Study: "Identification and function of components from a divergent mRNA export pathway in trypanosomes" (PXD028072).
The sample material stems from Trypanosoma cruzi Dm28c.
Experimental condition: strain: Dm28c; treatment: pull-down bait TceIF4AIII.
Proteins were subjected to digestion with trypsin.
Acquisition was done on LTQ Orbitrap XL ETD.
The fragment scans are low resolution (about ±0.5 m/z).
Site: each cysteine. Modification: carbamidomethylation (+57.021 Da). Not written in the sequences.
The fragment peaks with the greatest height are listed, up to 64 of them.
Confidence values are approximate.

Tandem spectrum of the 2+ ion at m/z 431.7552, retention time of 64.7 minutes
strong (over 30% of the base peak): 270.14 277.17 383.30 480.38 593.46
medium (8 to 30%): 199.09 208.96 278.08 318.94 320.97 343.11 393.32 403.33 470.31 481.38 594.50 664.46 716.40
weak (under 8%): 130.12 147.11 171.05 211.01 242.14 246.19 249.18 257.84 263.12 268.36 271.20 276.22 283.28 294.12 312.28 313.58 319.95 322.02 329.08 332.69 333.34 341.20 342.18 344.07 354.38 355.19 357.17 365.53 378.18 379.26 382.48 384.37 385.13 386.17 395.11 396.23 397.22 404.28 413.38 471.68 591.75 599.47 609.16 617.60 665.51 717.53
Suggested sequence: [Formyl]-GLAISFVK
How sure: probable, 90%
PTMs: formylation on the N-terminus; Calculated monoisotopic mass: 861.4960 Da; Precursor error: -0.2 ppm; Share of listed intensity explained: 62%; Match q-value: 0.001; Source protein: Probable eukaryotic initiation factor 4A (TCDM_08391, V5ASE8); Location: 359-366; Order taken from the database: G1-L2
Peak annotations:
- 480.38: y4
- 593.46: y5
- 270.14: b3
- 383.30: b4
- 716.40: b7
- 664.46: y6
- 199.09: b2
- 594.50: y5 isotope
- 393.32: y3
- 470.31: b5
- 481.38: y4 isotope
- 242.14: a3
- 246.19: y2
- 717.53: b7 isotope
- 384.37: b4 isotope
- 147.11: y1
- 665.51: y6 isotope
- 599.47: b6-H2O